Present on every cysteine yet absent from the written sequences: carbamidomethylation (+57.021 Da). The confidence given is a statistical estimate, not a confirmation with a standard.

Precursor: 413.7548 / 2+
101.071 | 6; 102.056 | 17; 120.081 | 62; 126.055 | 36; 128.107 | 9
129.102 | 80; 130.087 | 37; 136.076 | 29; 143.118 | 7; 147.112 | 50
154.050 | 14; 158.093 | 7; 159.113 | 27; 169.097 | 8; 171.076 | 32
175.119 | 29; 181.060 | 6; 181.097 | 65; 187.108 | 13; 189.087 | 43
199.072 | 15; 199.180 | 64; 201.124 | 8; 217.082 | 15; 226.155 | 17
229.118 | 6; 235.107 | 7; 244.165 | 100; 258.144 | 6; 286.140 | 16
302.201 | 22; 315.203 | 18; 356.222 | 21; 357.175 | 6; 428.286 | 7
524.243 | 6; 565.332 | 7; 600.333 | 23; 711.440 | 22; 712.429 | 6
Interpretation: LIGDIAPK, 0.99
Chemical formula: C38H67N9O11 | Precursor error: -1.2 ppm | Explained intensity: 44% | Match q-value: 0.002 | Source protein: Activator of Hsp90 ATPase AHSA1-like N-terminal domain-containing protein (PHATRDRAFT_47589, B7G468) | Position in protein: 246-253 | Protein's organism: Phaeodactylum tricornutum | Measured neutral mass: 825.495 Da
Peak labels: y1-H2O 129.102, y1-NH3 130.087, y1 147.112, a2 199.180, y2-H2O 226.155, y2 244.165, internal IGD 286.140, y3 315.203, internal GDIA 357.175, y4 428.286, b6-H2O 565.332, y6 600.333

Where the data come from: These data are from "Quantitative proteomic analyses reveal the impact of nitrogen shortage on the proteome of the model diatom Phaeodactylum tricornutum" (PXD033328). In terms of species, the sample is from Phaeodactylum tricornutum. Experimental condition: strain: Pt1 CCMP2561; material: cells; time: 7 days. The digestion used trypsin. Acquisition details: instrument Q Exactive HF, fragmentation HCD.